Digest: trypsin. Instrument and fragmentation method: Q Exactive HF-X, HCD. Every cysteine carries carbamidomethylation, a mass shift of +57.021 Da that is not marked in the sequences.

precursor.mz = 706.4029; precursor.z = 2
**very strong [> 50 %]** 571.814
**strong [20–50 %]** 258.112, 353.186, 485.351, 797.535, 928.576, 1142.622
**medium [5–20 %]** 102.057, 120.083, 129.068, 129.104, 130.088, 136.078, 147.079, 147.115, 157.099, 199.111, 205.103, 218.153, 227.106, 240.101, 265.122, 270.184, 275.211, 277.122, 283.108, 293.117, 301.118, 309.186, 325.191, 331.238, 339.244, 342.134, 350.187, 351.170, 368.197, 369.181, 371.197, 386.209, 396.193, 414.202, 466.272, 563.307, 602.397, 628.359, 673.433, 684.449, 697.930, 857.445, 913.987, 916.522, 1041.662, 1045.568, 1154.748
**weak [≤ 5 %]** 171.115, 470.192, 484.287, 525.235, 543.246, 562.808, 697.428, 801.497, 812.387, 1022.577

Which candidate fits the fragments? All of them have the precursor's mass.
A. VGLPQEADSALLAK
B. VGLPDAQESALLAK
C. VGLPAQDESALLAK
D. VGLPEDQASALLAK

Choice D (VGLPEDQASALLAK). Matched b and y fragment ions: 10 for A, 10 for B, 10 for C and 13 for D.

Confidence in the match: high, 99%
What each peak is: 147.115 y1; 218.153 y2; 331.238 y3; 602.397 y6; 673.433 y7; 801.497 y8; 916.522 y9; 1045.568 y10; 1142.622 y11; 571.814 y11++; 628.359 y12++; 157.099 b2; 270.184 b3; 130.088 y1-NH3; 562.808 y11-H2O++; 129.104 a2; 342.134 internal PED; 470.192 internal PEDQ; 102.057 imm. E; 563.307 y11-H2O++ isotope